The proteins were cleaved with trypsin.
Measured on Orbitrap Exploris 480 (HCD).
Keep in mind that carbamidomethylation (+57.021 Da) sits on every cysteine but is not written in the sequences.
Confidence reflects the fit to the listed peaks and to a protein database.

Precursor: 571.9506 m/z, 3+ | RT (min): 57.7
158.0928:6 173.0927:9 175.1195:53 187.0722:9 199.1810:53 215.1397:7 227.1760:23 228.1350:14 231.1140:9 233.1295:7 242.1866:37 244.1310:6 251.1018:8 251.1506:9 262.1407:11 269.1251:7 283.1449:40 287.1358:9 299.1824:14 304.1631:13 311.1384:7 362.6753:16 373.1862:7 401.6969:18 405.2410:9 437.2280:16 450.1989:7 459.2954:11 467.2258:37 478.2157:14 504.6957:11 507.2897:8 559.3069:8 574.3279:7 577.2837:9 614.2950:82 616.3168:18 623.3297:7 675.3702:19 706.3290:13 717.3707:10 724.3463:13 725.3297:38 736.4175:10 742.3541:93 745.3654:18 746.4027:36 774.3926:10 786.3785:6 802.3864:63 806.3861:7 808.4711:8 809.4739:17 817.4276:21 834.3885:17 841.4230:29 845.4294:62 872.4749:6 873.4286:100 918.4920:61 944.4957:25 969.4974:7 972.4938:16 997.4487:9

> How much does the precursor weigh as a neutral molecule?
In daltons, 1712.830, from (m/z − 1.00728) × 3.

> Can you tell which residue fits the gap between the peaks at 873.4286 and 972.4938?
They sit 99.0652 apart, and that matches valine (V) (residue mass 99.0684).

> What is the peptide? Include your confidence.
AARPYGEGAVQFYER
Probability correct: 99%

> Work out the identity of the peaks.
175.1195,y1+ +R
304.1631,y2+ +E
467.2258,y3+ +Y
614.2950,y4+ +F
742.3541,y5+ +Q
841.4230,y6+ +V
786.3785,y13++
299.1824,b3+ +AAR
616.3168,b6+ +PYG
745.3654,b7+ +E
373.1862,b7++
802.3864,b8+ +G
401.6969,b8++
873.4286,b9+ +A
972.4938,b10+ +V
158.0928,y1-NH3+
287.1358,y2-NH3+
450.1989,y3-NH3+
724.3463,y5-H2O+
725.3297,y5-NH3+
362.6753,y5-H2O++
717.3707,a7+
774.3926,a8+
845.4294,a9+
944.4957,a10+
187.0722,internal-GE
228.1350,internal-VQ
283.1449,internal-FY-CO
311.1384,internal-FY

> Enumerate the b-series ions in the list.
b3, b6, b7, b8, b9 and b10.

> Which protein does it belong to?
ATP synthase subunit gamma (732965, Q1HPX4), residues 65 to 79.

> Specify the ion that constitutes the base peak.
Ion b9+ is the peak at m/z 873.4286: the first 9 residues (AARPYGEGA), charge 1+.